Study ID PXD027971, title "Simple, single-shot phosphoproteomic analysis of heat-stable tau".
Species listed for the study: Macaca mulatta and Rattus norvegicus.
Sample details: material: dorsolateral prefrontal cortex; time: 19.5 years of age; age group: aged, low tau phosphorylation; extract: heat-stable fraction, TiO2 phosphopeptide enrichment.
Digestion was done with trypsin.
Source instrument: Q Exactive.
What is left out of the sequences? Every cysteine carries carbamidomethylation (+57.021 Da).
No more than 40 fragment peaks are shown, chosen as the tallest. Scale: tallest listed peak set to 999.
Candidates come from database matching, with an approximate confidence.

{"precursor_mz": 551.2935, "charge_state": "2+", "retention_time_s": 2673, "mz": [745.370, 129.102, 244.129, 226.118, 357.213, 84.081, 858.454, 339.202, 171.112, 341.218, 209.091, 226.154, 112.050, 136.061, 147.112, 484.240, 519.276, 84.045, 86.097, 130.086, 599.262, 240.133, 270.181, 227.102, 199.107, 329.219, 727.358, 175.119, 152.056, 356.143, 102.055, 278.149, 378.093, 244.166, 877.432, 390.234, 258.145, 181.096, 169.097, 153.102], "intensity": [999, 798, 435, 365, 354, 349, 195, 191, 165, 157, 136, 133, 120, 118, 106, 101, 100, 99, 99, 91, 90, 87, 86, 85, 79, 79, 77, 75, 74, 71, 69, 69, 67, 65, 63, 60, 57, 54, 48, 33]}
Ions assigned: 147.11 -> y1, 390.23 -> y3, 519.28 -> y4, 745.37 -> y6, 858.45 -> y7, 244.13 -> b2, 357.21 -> b3, 129.10 -> y1-H2O, 130.09 -> y1-NH3, 727.36 -> y6-H2O, 226.12 -> b2-H2O, 227.10 -> b2-NH3, 339.20 -> b3-H2O, 329.22 -> a3, 240.13 -> int EK-H2O, 258.15 -> int EK, 356.14 -> int PEE, 484.24 -> int PEEK, 599.26 -> int PEEKD, 84.05 -> immonium E-H2O, 84.08 -> immonium K-NH3, 86.10 -> immonium L/I, 102.06 -> immonium E
Putative IDs:
- DKIPEEKDK | 99%
Modified residues: none
Molecular formula: C47H80N12O18
Precursor error: +1.0 ppm
Cleavages seen: 5 of 8
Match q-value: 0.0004
Residues whose order the peaks leave open: D1-K2, P4-E5, K7-D8